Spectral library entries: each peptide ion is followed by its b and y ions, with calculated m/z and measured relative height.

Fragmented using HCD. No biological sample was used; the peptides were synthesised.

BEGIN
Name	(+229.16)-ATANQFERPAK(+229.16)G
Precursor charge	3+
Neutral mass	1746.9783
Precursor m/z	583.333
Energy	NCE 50
n	Ion m/z	rel. int.	label
1	301.207	774	b1
2	379.248	75	y5 2+
3	402.255	871	b2
4	433.297	516	y2
5	473.292	785	b3
6	504.334	376	y3
7	587.335	785	b4
8	601.387	1000	y4
9	715.394	344	b5
10	862.462	86	b6
11	991.505	97	b7
END

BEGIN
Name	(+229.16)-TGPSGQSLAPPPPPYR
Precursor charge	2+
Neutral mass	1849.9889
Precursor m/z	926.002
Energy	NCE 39
n	Ion m/z	rel. int.	label
1	175.119	300	y1
2	331.218	490	b1
3	338.182	20	y2
4	388.239	320	b2
5	435.235	120	y3
6	532.288	290	y4
7	572.324	140	b4
8	611.833	40	y11 2+
9	629.341	550	y5
10	726.393	340	y6
11	757.404	250	b6
12	823.446	1000	y7
13	844.436	480	b7
14	894.483	240	y8
15	957.520	420	b8
16	1007.567	100	y9
17	1028.557	730	b9
18	1094.599	130	y10
19	1125.610	60	b10
20	1222.658	50	y11
21	1279.679	80	y12
22	1366.711	40	y13
23	1463.764	60	y14
24	1520.786	120	y15
END

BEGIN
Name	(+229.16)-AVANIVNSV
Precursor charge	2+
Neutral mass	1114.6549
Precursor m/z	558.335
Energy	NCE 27
n	Ion m/z	rel. int.	label
1	118.086	20	y1
2	205.118	260	y2
3	301.207	10	b1
4	319.161	210	y3
5	400.276	30	b2
6	418.230	30	y4
7	471.313	40	b3
8	585.356	580	b4
9	698.440	1000	b5
10	797.508	820	b6
11	911.551	210	b7
END

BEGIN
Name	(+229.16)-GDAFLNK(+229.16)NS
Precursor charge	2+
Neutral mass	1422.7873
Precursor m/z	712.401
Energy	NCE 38
n	Ion m/z	rel. int.	label
1	287.192	150	b1
2	402.219	1000	b2
3	473.256	340	b3
4	577.351	220	y3
5	602.858	360	b7 2+
6	620.324	590	b4
7	659.880	330	b8 2+
8	691.394	340	y4
9	733.408	380	b5
10	804.478	220	y5
11	847.451	310	b6
12	951.546	170	y6
13	1022.583	460	y7
END

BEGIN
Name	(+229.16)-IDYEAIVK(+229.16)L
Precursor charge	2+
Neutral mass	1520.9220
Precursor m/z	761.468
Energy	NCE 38
n	Ion m/z	rel. int.	label
1	132.102	40	y1
2	343.254	400	b1
3	458.281	1000	b2
4	489.360	540	y2
5	588.428	510	y3
6	621.345	190	b3
7	695.921	620	b8 2+
8	701.512	190	y4
9	750.387	490	b4
10	772.549	270	y5
11	821.424	660	b5
12	901.592	180	y6
13	934.508	530	b6
14	1033.577	330	b7
15	1064.655	290	y7
16	1179.682	190	y8
END